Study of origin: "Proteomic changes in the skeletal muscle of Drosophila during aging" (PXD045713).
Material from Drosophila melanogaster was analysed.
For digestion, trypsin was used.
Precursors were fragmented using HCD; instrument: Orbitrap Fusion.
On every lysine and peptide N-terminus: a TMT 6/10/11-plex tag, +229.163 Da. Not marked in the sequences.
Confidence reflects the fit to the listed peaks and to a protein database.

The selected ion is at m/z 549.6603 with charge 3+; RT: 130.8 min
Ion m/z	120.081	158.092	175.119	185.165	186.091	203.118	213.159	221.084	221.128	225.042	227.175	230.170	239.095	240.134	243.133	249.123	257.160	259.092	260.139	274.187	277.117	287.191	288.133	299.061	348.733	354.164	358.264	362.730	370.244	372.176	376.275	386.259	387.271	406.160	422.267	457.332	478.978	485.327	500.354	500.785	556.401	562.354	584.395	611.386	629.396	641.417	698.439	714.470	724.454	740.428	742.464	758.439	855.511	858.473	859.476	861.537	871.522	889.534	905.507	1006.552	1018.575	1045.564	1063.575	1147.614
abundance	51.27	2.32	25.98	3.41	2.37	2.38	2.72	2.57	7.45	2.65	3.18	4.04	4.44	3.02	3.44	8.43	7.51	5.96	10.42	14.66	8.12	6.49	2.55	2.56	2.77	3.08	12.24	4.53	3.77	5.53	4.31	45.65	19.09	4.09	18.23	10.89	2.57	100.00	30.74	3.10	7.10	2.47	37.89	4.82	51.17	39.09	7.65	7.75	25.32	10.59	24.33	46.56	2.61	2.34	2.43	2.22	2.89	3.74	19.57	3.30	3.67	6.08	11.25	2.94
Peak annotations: 120.081: imm(F), 158.092: y1-NH3, 175.119: y1, 185.165: internal-LV-CO, 213.159: internal-LV, 221.128: internal-TF-CO, 227.175: internal-LL, 230.170: whole tag, 243.133: internal-EL, 249.123: internal-TF, 257.160: y2-NH3, 259.092: internal-EE, 274.187: y2, 277.117: internal-FE, 287.191: b1, 354.164: internal-EEL-H2O, 358.264: a2, 370.244: y3-NH3, 372.176: internal-EEL, 386.259: b2, 387.271: y3, 406.160: internal-FEE, 457.332: a3, 485.327: b3, 500.354: y4, 556.401: a4, 584.395: b4, 611.386: y5-H2O, 629.396: y5, 641.417: b5, 714.470: a6, 724.454: b6-H2O, 740.428: y6-H2O, 742.464: b6, 758.439: y6, 861.537: a7, 871.522: b7-H2O, 889.534: b7, 905.507: y7, 1006.552: y8, 1018.575: b8, 1045.564: y9-H2O, 1063.575: y9, 1147.614: b9
Peptide call: GVVVGTFEELLVR
Estimated confidence: 99%
Also possible: -
Modified residues: only the fixed ones
Chemical formula: C73[13C]4H128N17[15N]O21
Calculated mass: 1645.9606 Da
Matched intensity: 89%
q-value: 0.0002
Observed mass: 1645.959 Da
Stretches of unproven order: none